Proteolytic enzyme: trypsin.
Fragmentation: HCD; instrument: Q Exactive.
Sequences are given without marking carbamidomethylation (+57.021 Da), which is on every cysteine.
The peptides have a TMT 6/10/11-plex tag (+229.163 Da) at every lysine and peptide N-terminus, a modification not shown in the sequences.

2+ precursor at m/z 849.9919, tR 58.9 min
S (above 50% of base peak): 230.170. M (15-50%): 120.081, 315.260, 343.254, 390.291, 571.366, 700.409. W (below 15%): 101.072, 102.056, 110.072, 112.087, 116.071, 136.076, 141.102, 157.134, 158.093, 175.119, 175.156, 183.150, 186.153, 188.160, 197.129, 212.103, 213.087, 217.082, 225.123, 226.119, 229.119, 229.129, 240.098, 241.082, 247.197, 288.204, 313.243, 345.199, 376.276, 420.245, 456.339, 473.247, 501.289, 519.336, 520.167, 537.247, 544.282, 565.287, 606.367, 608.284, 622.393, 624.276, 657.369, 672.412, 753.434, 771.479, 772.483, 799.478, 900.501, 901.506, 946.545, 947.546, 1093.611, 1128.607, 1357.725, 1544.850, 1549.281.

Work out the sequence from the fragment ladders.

Given a precursor m/z of 849.9919 and a charge of 2+, the neutral mass equals 1697.969 Da.

y ladder, starting at 19.018 for water plus a proton, read from the C-terminus:
y1 376.276: +357.258 = K(+229.16)
y2 519.336: +143.060 = E(+14.02)
y3 606.367: +87.031 = S
y4 753.434: +147.067 = F
y5 900.501: +147.067 = F
y7 1128.607: +228.106 = a gap (could be D + L/I, or E + V, or M + P, in either order)
From the end of the y ladder to the whole peptide (MH+): 570.37 = a gap, left open

Here is the b series, read from the N-terminus and starting from a proton (1.007):
b1 343.254: +342.247 = L/I with the terminal +229.16
b2 456.339: +113.085 = L/I
b3 571.366: +115.027 = D
b4 700.409: +129.043 = E
b5 799.478: +99.069 = V
b6 946.545: +147.067 = F
b7 1093.611: +147.066 = F
Remaining mass between the last b ion and MH+ - H2O: 587.35 = a gap, left open

The matched sequence, LLDEVFFSE(me)K, has a theoretical mass of 1697.965 Da. Caveat: nothing in these steps tells L from I.

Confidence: 90%
Fragment assignments: intact tag 230.170, b3 571.366, b1 343.254, a1 315.260, b4 700.409, immonium F 120.081, y3 606.367, y4 753.434, y1 376.276, b5 799.478, b2 456.339, y5 900.501, a4 672.412, b6 946.545, y2 519.336, b7 1093.611, y7 1128.607, immonium E 102.056, a5 771.479